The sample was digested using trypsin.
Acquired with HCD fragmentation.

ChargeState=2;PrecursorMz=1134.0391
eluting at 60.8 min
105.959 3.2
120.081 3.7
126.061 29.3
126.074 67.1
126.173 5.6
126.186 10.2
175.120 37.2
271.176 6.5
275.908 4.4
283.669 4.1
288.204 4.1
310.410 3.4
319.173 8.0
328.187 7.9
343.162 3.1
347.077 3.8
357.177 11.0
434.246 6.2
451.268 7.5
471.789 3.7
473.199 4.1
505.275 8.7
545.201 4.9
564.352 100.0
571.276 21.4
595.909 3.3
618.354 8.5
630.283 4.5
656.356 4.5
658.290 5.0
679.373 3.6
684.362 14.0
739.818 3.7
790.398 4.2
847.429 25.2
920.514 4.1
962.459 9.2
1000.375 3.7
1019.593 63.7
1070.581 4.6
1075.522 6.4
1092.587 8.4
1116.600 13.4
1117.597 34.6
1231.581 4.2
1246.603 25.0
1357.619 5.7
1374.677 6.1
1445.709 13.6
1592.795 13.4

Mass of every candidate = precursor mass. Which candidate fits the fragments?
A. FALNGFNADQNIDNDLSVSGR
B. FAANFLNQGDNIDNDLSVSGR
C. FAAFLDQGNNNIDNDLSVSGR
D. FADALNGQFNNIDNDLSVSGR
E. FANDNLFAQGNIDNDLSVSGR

(E)

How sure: 99%
Peaks accounted for:
- y1, 175.120
- y3, 319.173
- y5, 505.275
- y6, 618.354
- y8, 847.429
- y9, 962.459
- y10, 1075.522
- y12, 1246.603
- y13, 1374.677
- y14, 1445.709
- y15, 1592.795
- y13-NH3, 1357.619
- b5-NH3, 545.201
- b6-NH3, 658.290
- internal DNL, 343.162
- F immonium, 120.081